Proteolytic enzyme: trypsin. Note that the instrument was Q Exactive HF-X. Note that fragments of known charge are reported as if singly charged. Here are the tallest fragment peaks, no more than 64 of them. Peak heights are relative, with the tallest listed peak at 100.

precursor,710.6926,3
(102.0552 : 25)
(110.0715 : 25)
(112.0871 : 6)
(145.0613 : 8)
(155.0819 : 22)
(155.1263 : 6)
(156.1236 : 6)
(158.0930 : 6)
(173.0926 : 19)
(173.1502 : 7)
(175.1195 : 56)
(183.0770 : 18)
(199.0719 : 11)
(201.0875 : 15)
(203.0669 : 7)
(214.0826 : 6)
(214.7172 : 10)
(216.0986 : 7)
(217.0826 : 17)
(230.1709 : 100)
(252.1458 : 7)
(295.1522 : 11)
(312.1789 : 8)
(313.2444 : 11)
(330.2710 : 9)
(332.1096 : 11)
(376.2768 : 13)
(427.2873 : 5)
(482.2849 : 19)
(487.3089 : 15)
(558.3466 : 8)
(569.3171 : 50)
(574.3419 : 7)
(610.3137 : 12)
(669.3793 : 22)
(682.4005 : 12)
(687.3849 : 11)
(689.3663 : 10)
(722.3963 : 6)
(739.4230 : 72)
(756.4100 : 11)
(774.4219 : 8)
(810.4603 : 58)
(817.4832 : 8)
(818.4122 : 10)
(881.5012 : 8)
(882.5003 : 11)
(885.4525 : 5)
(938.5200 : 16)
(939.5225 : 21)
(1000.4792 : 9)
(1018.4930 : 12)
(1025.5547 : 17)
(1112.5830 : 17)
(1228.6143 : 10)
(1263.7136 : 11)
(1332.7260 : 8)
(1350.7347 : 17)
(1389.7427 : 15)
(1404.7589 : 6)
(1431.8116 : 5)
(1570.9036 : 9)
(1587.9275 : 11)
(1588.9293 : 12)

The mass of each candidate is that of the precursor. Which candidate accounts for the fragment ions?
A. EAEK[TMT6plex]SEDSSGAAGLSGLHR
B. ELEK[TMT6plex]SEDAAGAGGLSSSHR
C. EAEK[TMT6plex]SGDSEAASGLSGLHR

It is A, EAEK[TMT6plex]SEDSSGAAGLSGLHR.

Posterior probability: 0.99
Ions assigned:
a1: 102.0552
immonium H: 110.0715
immonium R-NH3: 112.0871
internal SG: 145.0613
y1-NH3: 158.0930
a2: 173.0926
y1: 175.1195
b2-H2O: 183.0770
internal SE-H2O: 199.0719
b2: 201.0875
internal DS: 203.0669
internal SGA: 216.0986
internal SE: 217.0826
intact tag: 230.1709
y2-NH3: 295.1522
y2: 312.1789
internal SED: 332.1096
y4: 482.2849
internal EK[TMT6plex]: 487.3089
internal AEK[TMT6plex]: 558.3466
y5: 569.3171
internal EK[TMT6plex]S: 574.3419
b4-H2O: 669.3793
y6: 682.4005
b4: 687.3849
internal K[TMT6plex]SED: 689.3663
y7-NH3: 722.3963
y7: 739.4230
b5-H2O: 756.4100
b5: 774.4219
y8: 810.4603
y9: 881.5012
b6-H2O: 885.4525
y10: 938.5200
b7-H2O: 1000.4792
b7: 1018.4930
y11: 1025.5547
y12: 1112.5830